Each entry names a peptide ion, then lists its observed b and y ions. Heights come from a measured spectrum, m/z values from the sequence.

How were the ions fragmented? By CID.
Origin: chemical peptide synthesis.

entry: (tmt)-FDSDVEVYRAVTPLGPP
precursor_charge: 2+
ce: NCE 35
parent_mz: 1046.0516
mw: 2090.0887
peaks:
- mz: 377.24
  intensity: 50
  ann: "b1"
- mz: 383.23
  intensity: 20
  ann: "y4"
- mz: 480.28
  intensity: 180
  ann: "y5"
- mz: 492.27
  intensity: 500
  ann: "b2"
- mz: 579.30
  intensity: 40
  ann: "b3"
- mz: 581.33
  intensity: 100
  ann: "y6"
- mz: 585.34
  intensity: 20
  ann: "y11^2"
- mz: 649.86
  intensity: 30
  ann: "y12^2"
- mz: 670.84
  intensity: 110
  ann: "b9^2"
- mz: 680.40
  intensity: 20
  ann: "y7"
- mz: 694.32
  intensity: 970
  ann: "b4"
- mz: 706.36
  intensity: 50
  ann: "b10^2"
- mz: 751.43
  intensity: 10
  ann: "y8"
- mz: 755.89
  intensity: 160
  ann: "b11^2"
- mz: 756.91
  intensity: 10
  ann: "y14^2"
- mz: 793.39
  intensity: 270
  ann: "b5"
- mz: 800.42
  intensity: 30
  ann: "y15^2"
- mz: 806.41
  intensity: 280
  ann: "b12^2"
- mz: 854.94
  intensity: 200
  ann: "b13^2"
- mz: 857.94
  intensity: 20
  ann: "y16^2"
- mz: 907.54
  intensity: 150
  ann: "y9"
- mz: 911.48
  intensity: 1000
  ann: "b14^2"
- mz: 922.44
  intensity: 460
  ann: "b6"
- mz: 939.99
  intensity: 940
  ann: "b15^2"
- mz: 988.52
  intensity: 590
  ann: "b16^2"
- mz: 1021.50
  intensity: 250
  ann: "b7"
- mz: 1070.60
  intensity: 280
  ann: "y10"
- mz: 1169.67
  intensity: 330
  ann: "y11"
- mz: 1184.57
  intensity: 110
  ann: "b8"
- mz: 1298.71
  intensity: 240
  ann: "y12"
- mz: 1340.67
  intensity: 80
  ann: "b9"
- mz: 1397.78
  intensity: 810
  ann: "y13"
- mz: 1411.71
  intensity: 60
  ann: "b10"
- mz: 1510.77
  intensity: 300
  ann: "b11"
- mz: 1512.81
  intensity: 80
  ann: "y14"
- mz: 1599.84
  intensity: 480
  ann: "y15"
- mz: 1611.82
  intensity: 350
  ann: "b12"
- mz: 1714.86
  intensity: 110
  ann: "y16"
- mz: 1821.96
  intensity: 70
  ann: "b14"
- mz: 1878.98
  intensity: 180
  ann: "b15"

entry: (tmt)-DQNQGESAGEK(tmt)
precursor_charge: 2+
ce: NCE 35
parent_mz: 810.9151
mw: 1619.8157
peaks:
- mz: 345.20
  intensity: 500
  ann: "b1"
- mz: 376.28
  intensity: 590
  ann: "y1"
- mz: 453.74
  intensity: 10
  ann: "y7^2"
- mz: 473.26
  intensity: 260
  ann: "b2"
- mz: 505.32
  intensity: 110
  ann: "y2"
- mz: 517.77
  intensity: 10
  ann: "y8^2"
- mz: 562.34
  intensity: 550
  ann: "y3"
- mz: 574.79
  intensity: 20
  ann: "y9^2"
- mz: 587.30
  intensity: 280
  ann: "b3"
- mz: 633.38
  intensity: 320
  ann: "y4"
- mz: 715.36
  intensity: 590
  ann: "b4"
- mz: 720.41
  intensity: 1000
  ann: "y5"
- mz: 772.38
  intensity: 260
  ann: "b5"
- mz: 849.45
  intensity: 160
  ann: "y6"
- mz: 901.42
  intensity: 840
  ann: "b6"
- mz: 906.47
  intensity: 720
  ann: "y7"
- mz: 988.45
  intensity: 240
  ann: "b7"
- mz: 1034.53
  intensity: 200
  ann: "y8"
- mz: 1059.49
  intensity: 320
  ann: "b8"
- mz: 1116.51
  intensity: 130
  ann: "b9"
- mz: 1148.57
  intensity: 320
  ann: "y9"
- mz: 1245.55
  intensity: 530
  ann: "b10"
- mz: 1276.63
  intensity: 290
  ann: "y10"

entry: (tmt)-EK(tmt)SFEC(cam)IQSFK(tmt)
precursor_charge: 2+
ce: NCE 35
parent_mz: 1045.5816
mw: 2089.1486
peaks:
- mz: 359.21
  intensity: 60
  ann: "b1"
- mz: 376.28
  intensity: 310
  ann: "y1"
- mz: 523.34
  intensity: 240
  ann: "y2"
- mz: 540.31
  intensity: 40
  ann: "b5^2"
- mz: 610.38
  intensity: 440
  ann: "y3"
- mz: 620.33
  intensity: 110
  ann: "b6^2"
- mz: 676.87
  intensity: 60
  ann: "b7^2"
- mz: 716.47
  intensity: 260
  ann: "b2"
- mz: 738.43
  intensity: 310
  ann: "y4"
- mz: 740.90
  intensity: 200
  ann: "b8^2"
- mz: 784.41
  intensity: 100
  ann: "b9^2"
- mz: 803.50
  intensity: 150
  ann: "b3"
- mz: 851.52
  intensity: 150
  ann: "y5"
- mz: 857.95
  intensity: 90
  ann: "b10^2"
- mz: 866.48
  intensity: 1000
  ann: "y10^2"
- mz: 950.57
  intensity: 230
  ann: "b4"
- mz: 1011.55
  intensity: 500
  ann: "y6"
- mz: 1079.61
  intensity: 520
  ann: "b5"
- mz: 1140.59
  intensity: 190
  ann: "y7"
- mz: 1239.64
  intensity: 220
  ann: "b6"
- mz: 1287.66
  intensity: 170
  ann: "y8"
- mz: 1352.73
  intensity: 280
  ann: "b7"
- mz: 1374.69
  intensity: 340
  ann: "y9"
- mz: 1480.79
  intensity: 410
  ann: "b8"
- mz: 1567.82
  intensity: 160
  ann: "b9"
- mz: 1714.89
  intensity: 170
  ann: "b10"
- mz: 1731.95
  intensity: 130
  ann: "y10"

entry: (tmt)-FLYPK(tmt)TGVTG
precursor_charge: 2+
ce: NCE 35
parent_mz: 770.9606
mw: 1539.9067
peaks:
- mz: 377.24
  intensity: 360
  ann: "b1"
- mz: 444.77
  intensity: 200
  ann: "y7^2"
- mz: 490.32
  intensity: 500
  ann: "b2"
- mz: 526.30
  intensity: 10
  ann: "y8^2"
- mz: 554.35
  intensity: 200
  ann: "b5^2"
- mz: 582.84
  intensity: 40
  ann: "y9^2"
- mz: 604.88
  intensity: 180
  ann: "b6^2"
- mz: 633.39
  intensity: 450
  ann: "b7^2"
- mz: 653.39
  intensity: 700
  ann: "b3"
- mz: 682.92
  intensity: 950
  ann: "b8^2"
- mz: 733.44
  intensity: 590
  ann: "b9^2"
- mz: 750.44
  intensity: 100
  ann: "b4"
- mz: 791.48
  intensity: 40
  ann: "y6"
- mz: 888.54
  intensity: 1000
  ann: "y7"
- mz: 1051.60
  intensity: 450
  ann: "y8"
- mz: 1107.70
  intensity: 20
  ann: "b5"
- mz: 1164.68
  intensity: 250
  ann: "y9"
- mz: 1208.74
  intensity: 20
  ann: "b6"